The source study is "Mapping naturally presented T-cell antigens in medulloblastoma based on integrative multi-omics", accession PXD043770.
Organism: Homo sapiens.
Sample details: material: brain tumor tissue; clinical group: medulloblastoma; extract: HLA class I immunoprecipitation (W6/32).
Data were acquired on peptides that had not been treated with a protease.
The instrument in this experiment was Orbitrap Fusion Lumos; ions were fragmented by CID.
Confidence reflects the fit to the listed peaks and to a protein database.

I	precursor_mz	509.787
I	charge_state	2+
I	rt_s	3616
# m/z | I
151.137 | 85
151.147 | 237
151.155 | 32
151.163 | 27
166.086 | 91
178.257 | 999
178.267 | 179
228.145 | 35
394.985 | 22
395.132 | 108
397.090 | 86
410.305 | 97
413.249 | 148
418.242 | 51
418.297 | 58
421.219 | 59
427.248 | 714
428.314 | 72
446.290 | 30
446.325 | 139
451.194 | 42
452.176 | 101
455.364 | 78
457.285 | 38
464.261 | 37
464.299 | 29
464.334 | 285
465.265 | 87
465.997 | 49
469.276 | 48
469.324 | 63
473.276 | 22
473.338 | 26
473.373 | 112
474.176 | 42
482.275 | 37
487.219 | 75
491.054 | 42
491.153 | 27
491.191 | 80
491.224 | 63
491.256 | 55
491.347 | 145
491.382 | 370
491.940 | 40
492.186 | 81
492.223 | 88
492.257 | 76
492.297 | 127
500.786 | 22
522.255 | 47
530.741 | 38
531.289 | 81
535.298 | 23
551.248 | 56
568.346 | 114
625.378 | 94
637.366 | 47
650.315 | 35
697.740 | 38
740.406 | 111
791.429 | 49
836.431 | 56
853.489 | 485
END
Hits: {"ARLGVQDLF": "99%"}
Modified residues: none | Elemental formula: C46H75N13O13 | Calculated mass: 1017.5607 Da | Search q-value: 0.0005 | Protein match: Leukocyte elastase inhibitor (SERPINB1, P30740) | Position in protein: 289-297 | Organism: Homo sapiens | Neutral mass: 1017.559 Da | Order taken from the database: A1-R2, L3-V5
Assigned peaks: 166.086 = y_1+; 228.145 = b_2+; 418.242 = b_8-H2O++; 427.248 = b_8++; 465.265 = y_8-H2O++; 500.786 = precursor-H2O++; 522.255 = y_4+; 625.378 = b_6+; 740.406 = b_7+; 791.429 = y_7+; 853.489 = b_8+
Probable co-eluting peptide: NVGVVVFGND [z=2] - 452.176 = y_4+; 469.276 = b_5+; 551.248 = y_5+; 568.346 = b_6+; 650.315 = y_6+